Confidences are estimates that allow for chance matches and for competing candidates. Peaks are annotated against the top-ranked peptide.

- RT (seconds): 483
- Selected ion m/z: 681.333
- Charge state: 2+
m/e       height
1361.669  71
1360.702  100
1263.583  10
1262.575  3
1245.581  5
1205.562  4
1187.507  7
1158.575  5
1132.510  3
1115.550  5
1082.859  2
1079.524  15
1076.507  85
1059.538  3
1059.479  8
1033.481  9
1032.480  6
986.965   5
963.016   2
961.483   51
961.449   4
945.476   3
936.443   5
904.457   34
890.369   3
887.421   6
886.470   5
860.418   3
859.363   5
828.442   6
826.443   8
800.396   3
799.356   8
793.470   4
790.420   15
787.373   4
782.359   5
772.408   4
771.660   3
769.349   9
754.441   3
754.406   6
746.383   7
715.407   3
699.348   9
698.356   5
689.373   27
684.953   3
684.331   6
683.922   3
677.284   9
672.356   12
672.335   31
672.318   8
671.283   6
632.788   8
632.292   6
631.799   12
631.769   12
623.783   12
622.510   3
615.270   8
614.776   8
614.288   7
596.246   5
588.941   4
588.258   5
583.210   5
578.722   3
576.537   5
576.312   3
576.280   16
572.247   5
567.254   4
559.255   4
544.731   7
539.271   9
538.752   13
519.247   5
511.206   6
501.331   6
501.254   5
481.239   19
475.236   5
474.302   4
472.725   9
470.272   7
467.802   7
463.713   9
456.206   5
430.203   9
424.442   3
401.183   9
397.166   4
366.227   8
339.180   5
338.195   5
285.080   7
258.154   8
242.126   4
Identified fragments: 475.236 = y3, 576.280 = y4, 689.373 = y5, 790.420 = y6, 904.457 = y7, 961.483 = y8, 481.239 = y8^2, 1076.507 = y9, 538.752 = y9^2, 1262.575 = y10, 631.799 = y10^2, 401.183 = b3, 572.247 = b5, 887.421 = b8, 559.255 = y4-NH3, 672.356 = y5-NH3, 772.408 = y6-H2O, 886.470 = y7-H2O, 472.725 = y8-NH3^2, 1059.479 = y9-NH3, 1245.581 = y10-NH3, 769.349 = b7-NH3, 258.154 = a2, 672.335 = precursor-H2O^2
Rank 1: VWDGNTLTHYR - almost certain
Mods: none | Chemical formula: C61H88N18O18 | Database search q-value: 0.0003 | Measured neutral mass: 1360.651 Da | Residues whose order the peaks leave open: H9-R11

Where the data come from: Proteins were cut into peptides with trypsin.